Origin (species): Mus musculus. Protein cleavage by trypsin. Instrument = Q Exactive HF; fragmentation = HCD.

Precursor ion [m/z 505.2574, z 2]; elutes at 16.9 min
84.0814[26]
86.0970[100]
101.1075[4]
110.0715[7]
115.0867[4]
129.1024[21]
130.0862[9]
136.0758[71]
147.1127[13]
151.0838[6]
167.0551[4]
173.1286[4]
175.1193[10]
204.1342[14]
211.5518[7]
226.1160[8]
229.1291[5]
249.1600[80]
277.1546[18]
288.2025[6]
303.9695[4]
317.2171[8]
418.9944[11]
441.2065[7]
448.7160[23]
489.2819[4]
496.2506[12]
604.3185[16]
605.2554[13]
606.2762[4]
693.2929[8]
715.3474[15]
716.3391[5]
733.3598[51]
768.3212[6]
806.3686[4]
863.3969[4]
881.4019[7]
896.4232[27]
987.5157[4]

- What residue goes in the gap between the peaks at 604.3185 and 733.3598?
  Observed difference: 129.0413. Matching residue: glutamate (E). Residue mass: 129.0426.

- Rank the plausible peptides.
  LYEMANLR [high]

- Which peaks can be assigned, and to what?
  86.0970  immonium L/I
249.1600  a2
136.0758  immonium Y
733.3598  y6
896.4232  y7
448.7160  y7^2
277.1546  b2
604.3185  y5
715.3474  y6-18
496.2506  precursor-18^2
175.1193  y1
288.2025  y2
716.3391  y6-17

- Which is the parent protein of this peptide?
  Probable ATP-dependent RNA helicase DHX34 (Dhx34, Q9DBV3), residues 679 to 686.